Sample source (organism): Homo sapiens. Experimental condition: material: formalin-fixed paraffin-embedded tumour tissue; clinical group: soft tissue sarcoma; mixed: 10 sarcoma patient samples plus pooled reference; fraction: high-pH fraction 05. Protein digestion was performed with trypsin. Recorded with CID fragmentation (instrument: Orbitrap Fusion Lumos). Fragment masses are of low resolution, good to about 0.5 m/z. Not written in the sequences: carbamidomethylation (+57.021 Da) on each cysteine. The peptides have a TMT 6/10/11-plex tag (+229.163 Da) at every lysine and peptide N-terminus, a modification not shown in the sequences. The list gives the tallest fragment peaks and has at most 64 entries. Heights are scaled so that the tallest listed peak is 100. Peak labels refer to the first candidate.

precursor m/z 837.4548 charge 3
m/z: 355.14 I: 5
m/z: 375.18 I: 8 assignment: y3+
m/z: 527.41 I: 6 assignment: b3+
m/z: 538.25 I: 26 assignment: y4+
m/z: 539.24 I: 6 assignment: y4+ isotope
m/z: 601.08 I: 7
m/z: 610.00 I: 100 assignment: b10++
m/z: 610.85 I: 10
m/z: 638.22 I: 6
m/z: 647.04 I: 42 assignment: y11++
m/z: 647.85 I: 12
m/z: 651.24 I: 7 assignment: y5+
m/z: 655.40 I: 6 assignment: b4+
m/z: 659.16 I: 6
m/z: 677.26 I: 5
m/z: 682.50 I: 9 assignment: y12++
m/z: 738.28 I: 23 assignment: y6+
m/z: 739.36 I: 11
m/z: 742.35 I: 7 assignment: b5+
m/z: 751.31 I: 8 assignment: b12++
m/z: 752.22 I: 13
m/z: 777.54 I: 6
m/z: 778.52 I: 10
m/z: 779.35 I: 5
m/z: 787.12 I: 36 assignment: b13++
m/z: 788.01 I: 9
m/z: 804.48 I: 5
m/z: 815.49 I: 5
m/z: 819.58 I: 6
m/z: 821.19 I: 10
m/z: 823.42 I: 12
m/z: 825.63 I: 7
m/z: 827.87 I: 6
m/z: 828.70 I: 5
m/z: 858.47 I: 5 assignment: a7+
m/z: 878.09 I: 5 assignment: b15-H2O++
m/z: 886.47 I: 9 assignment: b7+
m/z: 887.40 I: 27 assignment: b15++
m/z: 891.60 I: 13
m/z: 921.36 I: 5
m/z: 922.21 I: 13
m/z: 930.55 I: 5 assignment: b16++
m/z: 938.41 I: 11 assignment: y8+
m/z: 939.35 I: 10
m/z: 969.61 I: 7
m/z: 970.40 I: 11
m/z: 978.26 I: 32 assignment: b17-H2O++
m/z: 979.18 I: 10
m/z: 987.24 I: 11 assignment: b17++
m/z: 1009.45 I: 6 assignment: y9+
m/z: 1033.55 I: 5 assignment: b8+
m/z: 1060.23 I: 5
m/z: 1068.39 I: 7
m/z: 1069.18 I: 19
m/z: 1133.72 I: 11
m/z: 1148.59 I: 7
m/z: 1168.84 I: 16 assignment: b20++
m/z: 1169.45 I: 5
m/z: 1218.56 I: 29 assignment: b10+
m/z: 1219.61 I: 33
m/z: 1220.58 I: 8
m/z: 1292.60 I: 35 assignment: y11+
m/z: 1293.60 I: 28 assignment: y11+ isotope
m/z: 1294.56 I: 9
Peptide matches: {"AILQSGSFNAPWAVTSLYEAR": "99%"}
Modifications: only the fixed ones
Theoretical neutral mass: 2509.3168 Da
Intensity explained: 61%
Bonds covered: 14 of 20
Source protein: Cholinesterase (BCHE, P06276)
Position in protein: 248-268
Measured neutral mass: 2509.343 Da